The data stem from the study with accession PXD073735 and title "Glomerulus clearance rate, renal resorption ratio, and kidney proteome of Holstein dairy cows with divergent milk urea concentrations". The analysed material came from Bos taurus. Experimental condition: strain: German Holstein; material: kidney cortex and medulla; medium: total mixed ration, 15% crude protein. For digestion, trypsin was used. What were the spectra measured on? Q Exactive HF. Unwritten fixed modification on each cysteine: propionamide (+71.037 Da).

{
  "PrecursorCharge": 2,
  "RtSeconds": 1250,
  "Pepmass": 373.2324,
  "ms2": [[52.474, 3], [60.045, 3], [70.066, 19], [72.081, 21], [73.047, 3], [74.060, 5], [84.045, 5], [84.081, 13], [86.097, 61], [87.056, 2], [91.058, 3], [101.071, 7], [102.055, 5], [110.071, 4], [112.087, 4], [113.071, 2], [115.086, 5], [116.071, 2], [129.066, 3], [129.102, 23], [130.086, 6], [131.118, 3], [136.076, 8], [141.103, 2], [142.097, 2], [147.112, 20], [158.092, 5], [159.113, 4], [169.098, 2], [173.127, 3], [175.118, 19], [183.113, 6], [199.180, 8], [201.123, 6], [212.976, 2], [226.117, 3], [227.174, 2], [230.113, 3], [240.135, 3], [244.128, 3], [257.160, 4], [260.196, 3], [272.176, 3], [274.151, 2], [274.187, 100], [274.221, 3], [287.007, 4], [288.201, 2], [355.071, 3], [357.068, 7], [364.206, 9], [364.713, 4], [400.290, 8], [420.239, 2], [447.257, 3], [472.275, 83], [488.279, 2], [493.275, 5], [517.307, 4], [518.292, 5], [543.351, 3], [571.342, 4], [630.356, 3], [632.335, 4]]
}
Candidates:
1. LSAVSLR (20%)
2. SLGLTVR (20%)
The fragments do not clearly separate these candidates.
Fragment matches (top candidate): imm(S) 60.045, imm(V) 72.081, imm(L/I) 86.097, imm(R-NH3) 112.087, y1-NH3 158.092, a2 173.127, y1 175.118, b2-H2O 183.113, b2 201.123, y2 288.201, precursor-NH3 2+ 364.713, a6 543.351, b6 571.342